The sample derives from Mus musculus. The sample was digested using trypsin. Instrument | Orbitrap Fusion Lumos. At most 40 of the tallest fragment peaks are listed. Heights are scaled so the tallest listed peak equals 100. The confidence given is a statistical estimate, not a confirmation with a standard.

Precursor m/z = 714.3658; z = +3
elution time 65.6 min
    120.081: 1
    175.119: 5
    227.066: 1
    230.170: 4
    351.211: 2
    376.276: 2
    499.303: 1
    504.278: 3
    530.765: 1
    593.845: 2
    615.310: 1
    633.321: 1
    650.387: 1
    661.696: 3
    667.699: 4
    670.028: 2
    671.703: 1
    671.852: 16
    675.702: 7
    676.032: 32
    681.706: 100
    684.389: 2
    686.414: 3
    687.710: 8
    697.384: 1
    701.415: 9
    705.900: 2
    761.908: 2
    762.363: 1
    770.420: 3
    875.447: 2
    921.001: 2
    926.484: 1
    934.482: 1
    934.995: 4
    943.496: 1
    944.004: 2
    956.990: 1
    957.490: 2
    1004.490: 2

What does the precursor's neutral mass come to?
2140.076 Da. Working: subtract the proton mass 1.00728 from the m/z, then multiply by 3.

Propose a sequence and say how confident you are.
#1 [+229.1629]-LRSDLS[+79.9663]RELEEISER (0.99)

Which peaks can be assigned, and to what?
y1 (175.119), intact tag (230.170), b4^2+ (351.211), y4 (504.278), y5-18 (615.310), y5 (633.321), y11-98^2+ (671.852), precursor-98^3+ (681.706), b4-17 (684.389), b4 (701.415), b10-98^2+ (705.900), y6 (762.363), b11-98^2+ (770.420), y7 (875.447), b14-98^2+ (934.995), y8 (1004.490)

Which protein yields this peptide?
Myosin-6 (Myh6, Q02566), residues 1137 to 1151 (not unique: other genes encoding it, 1).

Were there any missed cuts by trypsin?
The peptide has 2, after R2 and R7.

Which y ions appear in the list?
y1, y4, y5, y6, y7 and y8.